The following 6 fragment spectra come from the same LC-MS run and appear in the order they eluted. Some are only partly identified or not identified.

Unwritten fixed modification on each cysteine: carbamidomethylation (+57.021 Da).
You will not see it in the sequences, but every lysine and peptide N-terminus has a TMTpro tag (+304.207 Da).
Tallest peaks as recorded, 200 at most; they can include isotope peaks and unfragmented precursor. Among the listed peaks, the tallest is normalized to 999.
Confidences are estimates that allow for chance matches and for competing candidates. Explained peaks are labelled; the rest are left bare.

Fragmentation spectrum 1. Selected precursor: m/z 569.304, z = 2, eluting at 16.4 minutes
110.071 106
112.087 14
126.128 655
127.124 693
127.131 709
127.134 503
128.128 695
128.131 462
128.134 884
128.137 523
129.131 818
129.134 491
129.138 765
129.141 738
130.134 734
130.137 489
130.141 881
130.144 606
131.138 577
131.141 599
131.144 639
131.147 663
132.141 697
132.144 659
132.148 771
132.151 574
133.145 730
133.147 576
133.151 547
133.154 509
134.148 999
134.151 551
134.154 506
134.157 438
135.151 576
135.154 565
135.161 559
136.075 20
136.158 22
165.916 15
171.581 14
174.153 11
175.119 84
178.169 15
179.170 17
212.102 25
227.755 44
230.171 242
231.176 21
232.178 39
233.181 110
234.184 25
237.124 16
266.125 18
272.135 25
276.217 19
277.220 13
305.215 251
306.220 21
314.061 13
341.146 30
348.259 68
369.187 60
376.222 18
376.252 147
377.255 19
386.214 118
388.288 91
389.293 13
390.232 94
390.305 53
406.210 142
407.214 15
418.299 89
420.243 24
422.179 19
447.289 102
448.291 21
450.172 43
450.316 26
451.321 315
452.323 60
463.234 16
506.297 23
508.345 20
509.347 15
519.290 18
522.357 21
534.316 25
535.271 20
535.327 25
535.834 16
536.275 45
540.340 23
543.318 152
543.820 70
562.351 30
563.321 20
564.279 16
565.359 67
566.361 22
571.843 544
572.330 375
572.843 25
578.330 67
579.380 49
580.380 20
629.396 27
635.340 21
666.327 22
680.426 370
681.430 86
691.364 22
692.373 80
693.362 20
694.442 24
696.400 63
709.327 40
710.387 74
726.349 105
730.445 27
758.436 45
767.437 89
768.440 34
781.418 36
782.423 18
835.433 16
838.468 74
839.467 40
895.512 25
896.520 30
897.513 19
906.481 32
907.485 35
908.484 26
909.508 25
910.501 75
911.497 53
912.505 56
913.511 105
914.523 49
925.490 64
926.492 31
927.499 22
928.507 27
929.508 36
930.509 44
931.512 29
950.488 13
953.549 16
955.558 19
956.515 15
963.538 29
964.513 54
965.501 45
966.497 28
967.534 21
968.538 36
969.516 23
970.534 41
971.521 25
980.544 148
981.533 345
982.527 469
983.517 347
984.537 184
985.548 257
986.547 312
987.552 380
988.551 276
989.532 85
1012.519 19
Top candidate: unassigned

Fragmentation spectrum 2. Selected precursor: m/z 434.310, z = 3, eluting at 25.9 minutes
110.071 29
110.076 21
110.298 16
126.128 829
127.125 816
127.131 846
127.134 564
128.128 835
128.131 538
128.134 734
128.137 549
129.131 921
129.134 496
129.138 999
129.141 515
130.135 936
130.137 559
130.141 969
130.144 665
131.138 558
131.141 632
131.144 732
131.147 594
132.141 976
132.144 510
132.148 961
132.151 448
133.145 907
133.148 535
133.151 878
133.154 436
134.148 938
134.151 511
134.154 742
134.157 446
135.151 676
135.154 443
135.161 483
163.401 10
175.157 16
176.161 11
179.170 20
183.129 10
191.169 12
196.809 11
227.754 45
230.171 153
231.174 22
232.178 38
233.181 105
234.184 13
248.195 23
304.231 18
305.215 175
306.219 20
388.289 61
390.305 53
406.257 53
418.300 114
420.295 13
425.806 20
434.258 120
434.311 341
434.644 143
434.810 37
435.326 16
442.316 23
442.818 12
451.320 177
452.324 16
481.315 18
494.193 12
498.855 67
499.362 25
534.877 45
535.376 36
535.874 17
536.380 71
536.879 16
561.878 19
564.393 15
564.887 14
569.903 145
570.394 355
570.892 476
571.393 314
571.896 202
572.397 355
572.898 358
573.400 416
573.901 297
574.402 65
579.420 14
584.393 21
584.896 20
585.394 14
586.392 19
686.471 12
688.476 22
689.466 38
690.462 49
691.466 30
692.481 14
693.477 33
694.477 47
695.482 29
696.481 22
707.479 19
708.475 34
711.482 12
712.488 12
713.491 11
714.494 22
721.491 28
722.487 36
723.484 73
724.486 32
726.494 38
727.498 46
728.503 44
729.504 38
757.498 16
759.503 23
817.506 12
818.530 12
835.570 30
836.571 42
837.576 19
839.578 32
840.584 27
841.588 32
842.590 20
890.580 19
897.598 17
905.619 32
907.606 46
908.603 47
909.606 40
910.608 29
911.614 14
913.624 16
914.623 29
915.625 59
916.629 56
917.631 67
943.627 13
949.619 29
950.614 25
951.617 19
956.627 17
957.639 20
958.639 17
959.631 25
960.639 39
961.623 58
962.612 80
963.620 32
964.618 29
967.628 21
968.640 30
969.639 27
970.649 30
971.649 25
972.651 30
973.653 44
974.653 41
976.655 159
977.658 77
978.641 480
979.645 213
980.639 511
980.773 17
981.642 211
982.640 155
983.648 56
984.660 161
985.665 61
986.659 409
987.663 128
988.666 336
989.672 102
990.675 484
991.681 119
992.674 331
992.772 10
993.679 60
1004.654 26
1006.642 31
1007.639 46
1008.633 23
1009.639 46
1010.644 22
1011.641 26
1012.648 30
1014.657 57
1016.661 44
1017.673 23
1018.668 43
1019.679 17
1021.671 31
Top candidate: no reliable match

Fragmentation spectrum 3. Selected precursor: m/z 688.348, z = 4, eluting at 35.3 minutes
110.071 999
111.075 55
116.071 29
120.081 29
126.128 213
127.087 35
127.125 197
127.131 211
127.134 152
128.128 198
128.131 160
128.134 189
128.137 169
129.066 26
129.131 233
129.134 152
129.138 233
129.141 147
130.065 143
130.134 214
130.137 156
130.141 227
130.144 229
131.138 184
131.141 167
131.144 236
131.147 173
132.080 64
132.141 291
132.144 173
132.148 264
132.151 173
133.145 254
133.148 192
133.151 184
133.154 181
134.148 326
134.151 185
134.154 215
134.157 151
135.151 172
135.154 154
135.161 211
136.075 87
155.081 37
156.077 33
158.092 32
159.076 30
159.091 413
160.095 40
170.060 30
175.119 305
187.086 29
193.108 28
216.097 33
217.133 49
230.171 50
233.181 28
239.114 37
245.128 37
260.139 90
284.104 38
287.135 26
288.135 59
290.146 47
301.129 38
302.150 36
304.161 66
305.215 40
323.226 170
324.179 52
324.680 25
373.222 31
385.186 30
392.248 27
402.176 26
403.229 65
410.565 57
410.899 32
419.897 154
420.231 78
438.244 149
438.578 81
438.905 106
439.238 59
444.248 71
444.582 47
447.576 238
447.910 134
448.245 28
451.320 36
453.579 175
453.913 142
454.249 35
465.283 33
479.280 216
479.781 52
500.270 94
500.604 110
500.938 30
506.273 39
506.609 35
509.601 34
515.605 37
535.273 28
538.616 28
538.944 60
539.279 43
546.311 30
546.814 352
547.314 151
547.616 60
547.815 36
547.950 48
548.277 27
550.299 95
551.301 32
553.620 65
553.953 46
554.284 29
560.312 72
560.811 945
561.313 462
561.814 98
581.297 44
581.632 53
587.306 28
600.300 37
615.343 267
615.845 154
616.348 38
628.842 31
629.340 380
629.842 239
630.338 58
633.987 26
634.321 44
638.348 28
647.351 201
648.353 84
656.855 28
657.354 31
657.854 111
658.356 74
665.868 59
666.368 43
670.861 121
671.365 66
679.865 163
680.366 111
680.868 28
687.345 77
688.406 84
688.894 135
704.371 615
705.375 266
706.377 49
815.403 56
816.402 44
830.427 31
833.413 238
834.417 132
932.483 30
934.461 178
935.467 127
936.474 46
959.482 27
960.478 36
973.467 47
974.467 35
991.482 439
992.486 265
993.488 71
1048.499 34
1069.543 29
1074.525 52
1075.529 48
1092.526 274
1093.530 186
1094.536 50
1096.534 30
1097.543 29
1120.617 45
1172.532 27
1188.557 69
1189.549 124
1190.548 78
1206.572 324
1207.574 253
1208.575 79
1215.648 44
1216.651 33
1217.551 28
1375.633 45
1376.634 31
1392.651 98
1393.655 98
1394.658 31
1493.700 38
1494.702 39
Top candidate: unassigned

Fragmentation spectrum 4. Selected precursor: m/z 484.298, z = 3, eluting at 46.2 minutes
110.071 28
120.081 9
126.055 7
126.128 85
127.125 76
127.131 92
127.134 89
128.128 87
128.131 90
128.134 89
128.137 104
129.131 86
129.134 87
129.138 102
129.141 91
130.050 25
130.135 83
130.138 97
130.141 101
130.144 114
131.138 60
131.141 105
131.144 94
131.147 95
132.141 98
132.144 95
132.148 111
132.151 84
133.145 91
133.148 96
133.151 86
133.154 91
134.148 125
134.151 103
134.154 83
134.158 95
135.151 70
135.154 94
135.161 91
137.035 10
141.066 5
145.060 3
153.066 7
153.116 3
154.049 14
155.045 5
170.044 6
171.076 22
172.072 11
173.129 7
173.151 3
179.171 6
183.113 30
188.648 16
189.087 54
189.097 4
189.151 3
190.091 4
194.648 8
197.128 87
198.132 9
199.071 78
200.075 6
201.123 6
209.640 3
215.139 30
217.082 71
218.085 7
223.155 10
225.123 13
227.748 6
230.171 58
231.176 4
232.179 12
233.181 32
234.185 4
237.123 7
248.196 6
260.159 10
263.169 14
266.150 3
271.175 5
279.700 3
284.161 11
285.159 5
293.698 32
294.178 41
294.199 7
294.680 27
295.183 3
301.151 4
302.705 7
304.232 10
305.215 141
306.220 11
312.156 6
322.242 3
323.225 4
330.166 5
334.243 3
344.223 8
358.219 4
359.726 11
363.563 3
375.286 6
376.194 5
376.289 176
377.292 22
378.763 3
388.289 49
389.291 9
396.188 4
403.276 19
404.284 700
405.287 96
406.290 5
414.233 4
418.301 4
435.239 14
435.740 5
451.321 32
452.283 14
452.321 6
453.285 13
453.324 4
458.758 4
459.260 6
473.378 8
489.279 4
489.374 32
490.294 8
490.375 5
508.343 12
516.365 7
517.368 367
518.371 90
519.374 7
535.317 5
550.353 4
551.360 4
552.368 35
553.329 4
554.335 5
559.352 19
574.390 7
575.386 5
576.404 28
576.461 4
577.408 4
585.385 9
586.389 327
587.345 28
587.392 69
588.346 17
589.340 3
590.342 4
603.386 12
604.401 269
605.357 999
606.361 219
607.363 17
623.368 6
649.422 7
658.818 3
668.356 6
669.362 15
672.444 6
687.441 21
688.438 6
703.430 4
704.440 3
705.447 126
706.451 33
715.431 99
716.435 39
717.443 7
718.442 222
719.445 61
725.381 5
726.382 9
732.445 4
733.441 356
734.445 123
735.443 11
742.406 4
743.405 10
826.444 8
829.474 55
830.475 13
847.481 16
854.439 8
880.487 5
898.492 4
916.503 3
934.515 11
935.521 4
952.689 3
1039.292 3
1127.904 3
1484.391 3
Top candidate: no confident match

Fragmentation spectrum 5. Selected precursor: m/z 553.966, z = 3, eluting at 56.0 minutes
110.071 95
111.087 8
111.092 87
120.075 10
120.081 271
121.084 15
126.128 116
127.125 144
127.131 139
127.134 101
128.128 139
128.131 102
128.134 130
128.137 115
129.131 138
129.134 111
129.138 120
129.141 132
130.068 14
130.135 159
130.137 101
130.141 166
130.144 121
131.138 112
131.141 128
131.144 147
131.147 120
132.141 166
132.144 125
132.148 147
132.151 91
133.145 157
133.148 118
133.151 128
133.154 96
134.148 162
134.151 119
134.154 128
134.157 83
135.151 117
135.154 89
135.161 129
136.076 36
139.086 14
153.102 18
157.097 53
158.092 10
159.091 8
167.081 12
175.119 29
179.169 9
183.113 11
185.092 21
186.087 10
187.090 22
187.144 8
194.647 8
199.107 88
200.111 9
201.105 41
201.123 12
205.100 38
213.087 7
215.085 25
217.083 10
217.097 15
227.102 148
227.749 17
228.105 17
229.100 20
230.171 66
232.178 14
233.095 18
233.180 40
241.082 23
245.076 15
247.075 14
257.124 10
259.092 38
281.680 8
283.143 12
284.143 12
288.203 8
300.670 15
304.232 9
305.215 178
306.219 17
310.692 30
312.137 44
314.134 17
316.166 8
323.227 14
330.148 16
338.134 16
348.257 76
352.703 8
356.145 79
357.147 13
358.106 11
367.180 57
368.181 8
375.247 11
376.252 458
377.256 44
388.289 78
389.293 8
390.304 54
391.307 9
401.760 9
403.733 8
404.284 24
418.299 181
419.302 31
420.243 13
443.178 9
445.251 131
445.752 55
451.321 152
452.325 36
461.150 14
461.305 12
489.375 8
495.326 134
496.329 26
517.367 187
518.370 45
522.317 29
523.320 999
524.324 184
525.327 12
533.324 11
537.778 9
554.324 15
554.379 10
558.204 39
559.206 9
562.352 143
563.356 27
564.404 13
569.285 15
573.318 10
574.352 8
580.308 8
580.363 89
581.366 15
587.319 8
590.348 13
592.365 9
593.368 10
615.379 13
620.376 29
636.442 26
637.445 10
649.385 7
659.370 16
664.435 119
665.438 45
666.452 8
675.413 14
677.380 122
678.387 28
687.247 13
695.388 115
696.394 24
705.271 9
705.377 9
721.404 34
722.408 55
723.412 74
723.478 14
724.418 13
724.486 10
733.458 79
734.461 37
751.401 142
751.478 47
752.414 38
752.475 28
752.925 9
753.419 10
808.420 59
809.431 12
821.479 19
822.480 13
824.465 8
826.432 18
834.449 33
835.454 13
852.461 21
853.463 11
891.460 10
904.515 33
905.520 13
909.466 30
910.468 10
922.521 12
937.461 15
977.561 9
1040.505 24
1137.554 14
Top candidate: unidentified

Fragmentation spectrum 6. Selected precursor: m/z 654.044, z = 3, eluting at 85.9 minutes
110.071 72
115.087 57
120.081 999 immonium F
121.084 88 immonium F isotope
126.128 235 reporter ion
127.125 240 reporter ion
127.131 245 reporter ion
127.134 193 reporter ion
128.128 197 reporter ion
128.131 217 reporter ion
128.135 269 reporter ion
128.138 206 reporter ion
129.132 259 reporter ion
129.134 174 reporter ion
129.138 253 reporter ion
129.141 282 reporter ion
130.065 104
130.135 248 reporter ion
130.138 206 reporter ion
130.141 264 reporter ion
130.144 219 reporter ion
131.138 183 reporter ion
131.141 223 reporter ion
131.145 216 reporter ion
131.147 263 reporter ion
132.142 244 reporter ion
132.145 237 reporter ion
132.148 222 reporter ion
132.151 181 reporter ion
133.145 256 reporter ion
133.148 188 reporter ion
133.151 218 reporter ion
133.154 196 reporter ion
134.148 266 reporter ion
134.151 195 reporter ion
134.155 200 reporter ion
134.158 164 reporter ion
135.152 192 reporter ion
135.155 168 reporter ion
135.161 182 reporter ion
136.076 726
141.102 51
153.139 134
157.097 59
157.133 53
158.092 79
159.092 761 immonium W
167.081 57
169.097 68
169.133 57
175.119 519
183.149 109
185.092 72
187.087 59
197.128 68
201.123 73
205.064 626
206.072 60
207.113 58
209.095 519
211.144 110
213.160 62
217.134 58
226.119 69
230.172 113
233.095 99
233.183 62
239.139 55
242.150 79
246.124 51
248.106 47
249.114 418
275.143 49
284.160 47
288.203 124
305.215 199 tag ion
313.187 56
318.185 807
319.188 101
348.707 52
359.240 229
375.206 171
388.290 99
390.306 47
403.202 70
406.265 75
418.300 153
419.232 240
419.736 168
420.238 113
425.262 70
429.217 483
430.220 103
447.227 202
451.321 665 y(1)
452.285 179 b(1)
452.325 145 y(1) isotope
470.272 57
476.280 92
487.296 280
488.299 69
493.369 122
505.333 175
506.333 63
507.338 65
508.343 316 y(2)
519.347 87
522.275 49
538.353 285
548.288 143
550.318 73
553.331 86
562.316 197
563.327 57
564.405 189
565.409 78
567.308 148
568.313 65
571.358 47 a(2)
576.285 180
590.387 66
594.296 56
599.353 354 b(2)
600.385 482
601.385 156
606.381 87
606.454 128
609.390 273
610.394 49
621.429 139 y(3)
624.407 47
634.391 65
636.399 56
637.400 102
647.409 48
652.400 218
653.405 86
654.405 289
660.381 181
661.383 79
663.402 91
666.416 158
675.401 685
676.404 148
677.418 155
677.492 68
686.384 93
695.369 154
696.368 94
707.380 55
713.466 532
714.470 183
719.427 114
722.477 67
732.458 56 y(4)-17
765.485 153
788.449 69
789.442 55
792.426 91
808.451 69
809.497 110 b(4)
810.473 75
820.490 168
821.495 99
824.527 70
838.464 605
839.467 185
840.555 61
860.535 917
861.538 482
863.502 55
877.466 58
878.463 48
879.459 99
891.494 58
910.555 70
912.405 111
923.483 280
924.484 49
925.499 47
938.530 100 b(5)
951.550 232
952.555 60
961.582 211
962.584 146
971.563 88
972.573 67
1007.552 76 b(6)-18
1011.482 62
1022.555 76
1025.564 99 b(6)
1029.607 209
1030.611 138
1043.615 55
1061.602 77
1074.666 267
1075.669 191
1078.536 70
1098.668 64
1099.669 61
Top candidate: FFPLESWQIGK - 90%
Theoretical neutral mass: 1959.1115 Da
Bonds covered: 8 of 10
Stretches of unproven order: P3-L4, W7-Q8

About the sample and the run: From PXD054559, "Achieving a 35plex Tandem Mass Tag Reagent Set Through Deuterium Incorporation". Species of origin: Homo sapiens. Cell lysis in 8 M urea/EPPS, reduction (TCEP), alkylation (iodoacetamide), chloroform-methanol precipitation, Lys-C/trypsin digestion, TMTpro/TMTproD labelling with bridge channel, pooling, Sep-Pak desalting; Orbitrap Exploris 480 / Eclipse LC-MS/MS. Recorded for this sample: material: cells. Proteolysis: trypsin. Which fragmentation method? HCD.